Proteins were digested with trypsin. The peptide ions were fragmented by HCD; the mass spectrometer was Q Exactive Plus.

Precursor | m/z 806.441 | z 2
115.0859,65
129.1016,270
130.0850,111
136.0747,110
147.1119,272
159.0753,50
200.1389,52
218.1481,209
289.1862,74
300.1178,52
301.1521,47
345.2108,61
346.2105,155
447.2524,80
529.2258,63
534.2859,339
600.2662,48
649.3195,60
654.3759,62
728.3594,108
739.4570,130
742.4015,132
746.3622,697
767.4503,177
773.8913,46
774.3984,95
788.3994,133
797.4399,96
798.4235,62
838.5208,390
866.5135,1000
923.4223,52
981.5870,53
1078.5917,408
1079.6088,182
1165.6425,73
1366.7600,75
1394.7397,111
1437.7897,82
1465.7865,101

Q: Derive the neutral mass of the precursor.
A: 1610.867 Da, found by subtracting 1.00728 from the m/z and multiplying the difference by 2.

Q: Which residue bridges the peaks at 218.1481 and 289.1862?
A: The residue matching the gap of 71.0381 is alanine (A), residue mass 71.0371.

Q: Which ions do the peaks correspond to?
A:
147.1119	y1 +K
218.1481	y2 +A
289.1862	y3 +A
346.2105	y4 +G
447.2524	y5 +T
534.2859	y6 +S
649.3195	y7 +N[Deamidated]
746.3622	y8 +P
654.3759	b7
767.4503	b8 +I
866.5135	b9 +V
1078.5917	b11 +PN[Deamidated]
1165.6425	b12 +S
1394.7397	b15 +TGA
1465.7865	b16 +A
129.1016	y1-H2O
130.0850	y1-NH3
200.1389	y2-H2O
728.3594	y8-H2O
739.4570	a8
838.5208	a9
797.4399	precursor-H2O++
159.0753	int(TG)
300.1178	int(PN[Deamidated]S)
301.1521	int(TGAA)
529.2258	int(PN[Deamidated]STGA)

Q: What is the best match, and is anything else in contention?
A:
#1 ARAAAVNIVPN[Deamidated]STGAAK 0.99

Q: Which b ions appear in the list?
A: b7, b8, b9, b11, b12, b15 and b16.

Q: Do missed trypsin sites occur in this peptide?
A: Yes, 1: after R2.